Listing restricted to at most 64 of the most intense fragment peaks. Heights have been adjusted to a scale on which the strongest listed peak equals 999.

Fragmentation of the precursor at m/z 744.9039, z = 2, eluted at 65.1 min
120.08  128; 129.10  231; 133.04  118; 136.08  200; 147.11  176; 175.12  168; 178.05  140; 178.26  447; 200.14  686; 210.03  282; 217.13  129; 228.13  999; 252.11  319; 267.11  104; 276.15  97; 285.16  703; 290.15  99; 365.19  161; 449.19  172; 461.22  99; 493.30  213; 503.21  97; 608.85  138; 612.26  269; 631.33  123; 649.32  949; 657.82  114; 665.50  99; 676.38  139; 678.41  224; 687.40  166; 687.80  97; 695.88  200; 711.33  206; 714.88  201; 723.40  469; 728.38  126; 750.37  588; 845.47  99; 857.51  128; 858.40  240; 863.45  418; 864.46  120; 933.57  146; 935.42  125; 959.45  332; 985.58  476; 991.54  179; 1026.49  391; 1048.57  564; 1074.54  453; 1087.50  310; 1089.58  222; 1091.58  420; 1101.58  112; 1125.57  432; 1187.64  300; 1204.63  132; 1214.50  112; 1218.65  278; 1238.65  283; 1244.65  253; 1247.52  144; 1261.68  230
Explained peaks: y1 147.11, y2 276.15, y5 649.32, y6 750.37, y7 863.45, y9 1091.58, y11 1261.68, b2 228.13, b3 285.16, y1-H2O 129.10, y9-NH3 1074.54, y10-NH3 1187.64, y11-NH3 1244.65, a2 200.14, int. PFEE 503.21, imm(F) 120.08
Best match: NLGIGK[+43.0058]ITPFEEK, probability 90%
Theoretical neutral mass: 1487.7984 Da
Matched intensity: 40%
Bonds covered: 8 of 12
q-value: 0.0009
From protein: Malate dehydrogenase, mitochondrial (Mdh2, P08249)
Position in protein: 302-314
Species: Mus musculus
Observed mass: 1487.793 Da
Residues the ladder does not order: N1-L2, G5-K6, P9-E11

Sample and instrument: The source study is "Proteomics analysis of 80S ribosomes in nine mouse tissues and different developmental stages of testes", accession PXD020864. Material from Mus musculus was analysed. Recorded for this sample: material: kidney; time: adult; extract: 80S ribosome (monosome) proteins. Protease: trypsin. Spectra were acquired by HCD fragmentation; the instrument was Orbitrap Fusion Lumos.